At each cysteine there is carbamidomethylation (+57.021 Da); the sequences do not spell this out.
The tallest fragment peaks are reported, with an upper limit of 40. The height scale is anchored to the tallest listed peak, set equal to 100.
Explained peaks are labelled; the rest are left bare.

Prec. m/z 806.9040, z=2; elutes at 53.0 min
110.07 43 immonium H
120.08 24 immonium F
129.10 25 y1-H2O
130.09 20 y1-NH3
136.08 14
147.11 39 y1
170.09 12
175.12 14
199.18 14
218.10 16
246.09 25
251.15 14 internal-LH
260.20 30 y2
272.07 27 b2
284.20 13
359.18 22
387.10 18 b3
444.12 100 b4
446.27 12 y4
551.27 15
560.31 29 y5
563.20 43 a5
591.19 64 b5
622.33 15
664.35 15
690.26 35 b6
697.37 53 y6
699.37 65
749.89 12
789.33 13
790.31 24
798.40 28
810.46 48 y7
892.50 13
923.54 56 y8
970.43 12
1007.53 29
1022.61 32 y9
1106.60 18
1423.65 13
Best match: [Gln->pyro-Glu]-QCDGFVLLHNGEIK [firm, 99%]
PTMs: cyclisation to pyroglutamate on the N-terminus
Formula: C71H109N19O22S
Monoisotopic mass: 1611.7715 Da
Precursor mass error: +13.6 ppm
Share of listed intensity explained: 64%
Backbone bonds with an ion: 11 of 13
Protein match: ABC transporter ATP-binding protein (RAK27_15620, A0AAW9K777)
Protein's organism: Carnobacterium maltaromaticum

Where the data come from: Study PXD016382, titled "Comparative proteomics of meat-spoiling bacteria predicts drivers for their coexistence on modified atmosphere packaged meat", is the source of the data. Recorded for this sample: material: bacterial cells; medium: meat simulation medium; time: exponential growth phase. Cleaved with trypsin. Data were collected with HCD fragmentation on Q Exactive HF-X.